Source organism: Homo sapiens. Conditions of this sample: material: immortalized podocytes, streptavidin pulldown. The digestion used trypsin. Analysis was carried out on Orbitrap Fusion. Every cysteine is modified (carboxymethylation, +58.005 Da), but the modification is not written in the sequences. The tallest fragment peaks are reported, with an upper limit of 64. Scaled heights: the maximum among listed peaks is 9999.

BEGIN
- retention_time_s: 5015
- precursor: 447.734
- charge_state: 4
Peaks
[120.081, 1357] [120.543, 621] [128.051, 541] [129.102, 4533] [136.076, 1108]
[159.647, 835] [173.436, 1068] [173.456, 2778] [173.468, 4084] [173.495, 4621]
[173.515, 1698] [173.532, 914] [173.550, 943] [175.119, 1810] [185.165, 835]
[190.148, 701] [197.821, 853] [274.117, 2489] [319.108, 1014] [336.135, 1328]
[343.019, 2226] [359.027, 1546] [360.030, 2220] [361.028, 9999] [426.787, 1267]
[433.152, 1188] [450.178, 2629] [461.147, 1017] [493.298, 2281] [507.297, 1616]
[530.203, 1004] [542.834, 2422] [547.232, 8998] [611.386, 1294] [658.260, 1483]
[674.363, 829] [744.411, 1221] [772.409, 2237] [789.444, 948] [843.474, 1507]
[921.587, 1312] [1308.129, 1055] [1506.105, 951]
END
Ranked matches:
* KIVLRLECVEPNCR [90%]
Modified residues: only the fixed ones; Formula: C75H130N22O24S2; Calculated mass: 1786.9070 Da; Bond coverage: 6 of 13; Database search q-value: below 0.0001
Interpreted peaks:
y1: 175.119
y4^2: 274.117
y2-NH3: 319.108
y2: 336.135
b7^2: 426.787
y3-NH3: 433.152
y3: 450.178
b8^2: 507.297
y4-NH3: 530.203
y4: 547.232
y5-H2O: 658.260